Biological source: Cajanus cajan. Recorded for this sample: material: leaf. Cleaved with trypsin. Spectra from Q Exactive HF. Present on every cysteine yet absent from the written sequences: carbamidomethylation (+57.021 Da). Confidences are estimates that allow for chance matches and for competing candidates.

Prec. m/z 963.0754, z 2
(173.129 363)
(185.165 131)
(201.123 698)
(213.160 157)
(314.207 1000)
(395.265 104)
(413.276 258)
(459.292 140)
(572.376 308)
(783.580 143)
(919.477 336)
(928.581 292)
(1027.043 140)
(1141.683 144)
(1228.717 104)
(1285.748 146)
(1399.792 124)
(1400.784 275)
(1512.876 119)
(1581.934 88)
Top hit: SILVLNGSGGVGSLVIQLAK (confidence 99%)
Modifications: none; Elemental formula: C86H153N23O26; Calculated monoisotopic mass: 1924.1357 Da; Matched intensity: 81%; Bonds covered: 10 of 19; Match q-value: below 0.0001; Protein's organism: Cajanus cajan; Precursor neutral mass: 1924.136 Da; Residues whose order the peaks leave open: S1-I2, G9-V11, G12-V15, Q17-K20
Explained peaks: a2 173.129; int LV-CO 185.165; b2 201.123; int LV 213.160; b3 314.207; b4-H2O 395.265; b4 413.276; y4 459.292; y5 572.376; y9 928.581; y12 1141.683; y13 1228.717; y14 1285.748; y15 1399.792; y16 1512.876